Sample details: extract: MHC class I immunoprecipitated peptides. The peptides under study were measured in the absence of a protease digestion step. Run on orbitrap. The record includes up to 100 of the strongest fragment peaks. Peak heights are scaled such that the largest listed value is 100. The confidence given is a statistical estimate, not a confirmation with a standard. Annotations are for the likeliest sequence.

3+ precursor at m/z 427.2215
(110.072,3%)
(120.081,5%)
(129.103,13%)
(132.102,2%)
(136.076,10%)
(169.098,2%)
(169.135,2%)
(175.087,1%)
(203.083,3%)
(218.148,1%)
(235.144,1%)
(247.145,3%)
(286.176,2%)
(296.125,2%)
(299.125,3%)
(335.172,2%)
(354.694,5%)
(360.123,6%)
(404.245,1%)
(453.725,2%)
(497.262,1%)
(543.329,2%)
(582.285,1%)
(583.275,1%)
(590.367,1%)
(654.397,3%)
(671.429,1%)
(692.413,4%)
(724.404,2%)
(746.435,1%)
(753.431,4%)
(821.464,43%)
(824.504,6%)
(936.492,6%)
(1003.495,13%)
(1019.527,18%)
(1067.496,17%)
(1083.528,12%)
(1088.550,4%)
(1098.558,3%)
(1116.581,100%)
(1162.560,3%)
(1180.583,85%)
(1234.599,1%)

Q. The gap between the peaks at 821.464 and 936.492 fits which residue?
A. It works out to 115.028, which fits aspartate (D) (residue mass 115.027).

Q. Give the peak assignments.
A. 132.102 -> y1 +L; 821.464 -> y6; 936.492 -> y7 +D; 1083.528 -> y8 +M(+15.99); 1180.583 -> y9 +P; 1019.527 -> y8-CH4SO; 1116.581 -> y9-CH4SO; 582.285 -> y9-NH3++; 169.135 -> a2; 360.123 -> PM(+15.99)D internal; 120.081 -> Imm-F

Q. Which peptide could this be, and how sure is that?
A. VPM(+15.99)DERFRTL [near certain, 99%]

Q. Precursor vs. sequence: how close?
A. The error is +2.8 ppm relative to the theoretical m/z of 427.2203.

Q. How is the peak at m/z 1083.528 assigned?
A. The ion y8 accounts for m/z 1083.528: the last 8 residues (MDERFRTL), charge 1+.

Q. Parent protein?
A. Tyrosine-protein phosphatase non-receptor type 14 (PTPN14, Q15678), residues 891 to 900.

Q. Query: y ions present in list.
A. y1, y6, y7, y8 and y9.